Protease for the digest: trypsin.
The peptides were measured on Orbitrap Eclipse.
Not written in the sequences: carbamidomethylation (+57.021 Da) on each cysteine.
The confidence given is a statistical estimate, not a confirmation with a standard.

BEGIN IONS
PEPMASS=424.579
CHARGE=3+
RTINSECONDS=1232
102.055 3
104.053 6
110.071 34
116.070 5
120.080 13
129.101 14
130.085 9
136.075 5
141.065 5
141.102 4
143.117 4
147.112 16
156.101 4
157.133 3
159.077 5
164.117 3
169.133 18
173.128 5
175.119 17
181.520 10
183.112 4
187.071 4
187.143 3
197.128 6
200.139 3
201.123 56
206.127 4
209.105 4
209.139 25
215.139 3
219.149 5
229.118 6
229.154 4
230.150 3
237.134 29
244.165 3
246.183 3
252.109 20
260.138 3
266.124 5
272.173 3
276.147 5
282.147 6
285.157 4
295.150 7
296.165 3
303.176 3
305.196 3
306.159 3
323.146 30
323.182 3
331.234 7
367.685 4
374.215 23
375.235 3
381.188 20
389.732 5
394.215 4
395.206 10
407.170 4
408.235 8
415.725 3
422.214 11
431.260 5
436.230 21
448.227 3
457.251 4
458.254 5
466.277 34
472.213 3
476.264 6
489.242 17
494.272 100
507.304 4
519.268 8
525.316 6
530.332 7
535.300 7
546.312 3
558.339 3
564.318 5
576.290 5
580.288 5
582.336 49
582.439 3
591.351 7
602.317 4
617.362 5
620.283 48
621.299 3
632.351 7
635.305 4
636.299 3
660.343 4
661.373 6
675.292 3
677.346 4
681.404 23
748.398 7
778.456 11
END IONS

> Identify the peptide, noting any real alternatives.
HVSGLPVGGHAIK (99%)

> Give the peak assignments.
{"Imm-H": 110.071, "y1-H2O": 129.101, "y1-NH3": 130.085, "y1": 147.112, "internal PV-CO": 169.133, "internal PV": 197.128, "internal HA": 209.105, "a2": 209.139, "b2": 237.134, "internal GGH": 252.109, "internal GHA": 266.124, "b6^2": 296.165, "b3-H2O": 306.159, "internal GGHA": 323.146, "y3": 331.234, "b8^2": 374.215, "b4": 381.188, "y8^2": 389.732, "internal PVGGH": 448.227, "a5": 466.277, "b5-H2O": 476.264, "b5": 494.272, "internal PVGGHA": 519.268, "y5": 525.316, "y6": 582.336, "y7": 681.404, "y8": 778.456}

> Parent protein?
Cathepsin B (TGME49_249670, A0A125YP92), residues 478 to 490.

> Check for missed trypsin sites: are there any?
No.

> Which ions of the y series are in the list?
y1, y3, y5, y6, y7 and y8.